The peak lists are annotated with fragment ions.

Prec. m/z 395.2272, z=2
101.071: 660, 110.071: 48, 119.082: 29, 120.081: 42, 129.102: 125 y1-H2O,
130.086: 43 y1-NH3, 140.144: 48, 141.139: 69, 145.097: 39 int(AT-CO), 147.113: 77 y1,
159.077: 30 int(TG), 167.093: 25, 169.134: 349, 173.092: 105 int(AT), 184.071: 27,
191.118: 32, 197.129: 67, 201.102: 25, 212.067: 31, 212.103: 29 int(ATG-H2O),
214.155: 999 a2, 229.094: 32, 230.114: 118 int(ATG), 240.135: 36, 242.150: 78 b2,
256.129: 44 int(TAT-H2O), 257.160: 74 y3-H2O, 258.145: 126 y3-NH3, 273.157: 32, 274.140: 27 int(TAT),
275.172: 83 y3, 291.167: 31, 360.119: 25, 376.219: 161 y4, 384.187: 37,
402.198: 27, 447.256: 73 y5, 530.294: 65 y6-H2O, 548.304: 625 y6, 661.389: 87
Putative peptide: (+57.02)-LATATGAK
Confidence: 65%

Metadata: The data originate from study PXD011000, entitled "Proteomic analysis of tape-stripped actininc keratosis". organism=Homo sapiens. Sample conditions: material: skin stratum corneum (tape strip); clinical group: actinic keratosis lesion. The proteins were cleaved with trypsin. Which instrument and fragmentation? Q Exactive and HCD.